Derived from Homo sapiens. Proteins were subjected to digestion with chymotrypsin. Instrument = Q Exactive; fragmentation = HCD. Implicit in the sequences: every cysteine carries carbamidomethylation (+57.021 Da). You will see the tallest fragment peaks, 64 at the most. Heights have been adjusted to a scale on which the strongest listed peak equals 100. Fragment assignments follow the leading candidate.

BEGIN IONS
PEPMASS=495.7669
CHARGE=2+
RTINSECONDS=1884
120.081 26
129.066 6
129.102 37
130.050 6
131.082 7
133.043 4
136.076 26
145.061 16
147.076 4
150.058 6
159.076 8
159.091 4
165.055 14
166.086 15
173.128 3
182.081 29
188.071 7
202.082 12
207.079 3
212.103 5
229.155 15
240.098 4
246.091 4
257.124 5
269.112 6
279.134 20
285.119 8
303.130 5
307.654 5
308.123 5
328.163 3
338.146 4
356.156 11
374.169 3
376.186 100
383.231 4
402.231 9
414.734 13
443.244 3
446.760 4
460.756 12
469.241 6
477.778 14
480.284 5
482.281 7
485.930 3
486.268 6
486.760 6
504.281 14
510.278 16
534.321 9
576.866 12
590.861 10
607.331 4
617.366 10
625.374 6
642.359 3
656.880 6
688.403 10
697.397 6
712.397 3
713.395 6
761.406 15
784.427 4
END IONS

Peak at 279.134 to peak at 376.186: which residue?
A residue mass of 97.053, that of proline (P), matches the observed gap of 97.052.

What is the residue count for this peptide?
A total of 10 residues.

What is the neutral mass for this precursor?
With 1.00728 as the proton mass, (m/z − 1.00728) × 2 = 989.519 Da.

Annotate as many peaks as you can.
182.081	y1 +Y
279.134	y2 +P
376.186	y3 +P
504.281	y4 +K
617.366	y5 +L
688.403	y6 +A
145.061	b2 +SG
202.082	b3 +G
303.130	b4 +T
374.169	b5 +A
712.397	b8 +LKP
486.268	y4-18
414.734	y8-18^2+
443.244	y9-18^2+
285.119	b4-18
356.156	b5-18
469.241	b6-18
486.760	parent-18^2+
131.082	internal-GT-28
159.076	internal-GT
136.076	immonium Y

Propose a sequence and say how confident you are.
* SGGTALKPPY (confident, 99%)

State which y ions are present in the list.
y1, y2, y3, y4, y5 and y6.

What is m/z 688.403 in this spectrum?
At m/z 688.403: y6, corresponding to the last 6 residues (ALKPPY), charge 1+.

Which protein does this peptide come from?
Protein PRRC2B (PRRC2B, Q5JSZ5), residues 2013 to 2022.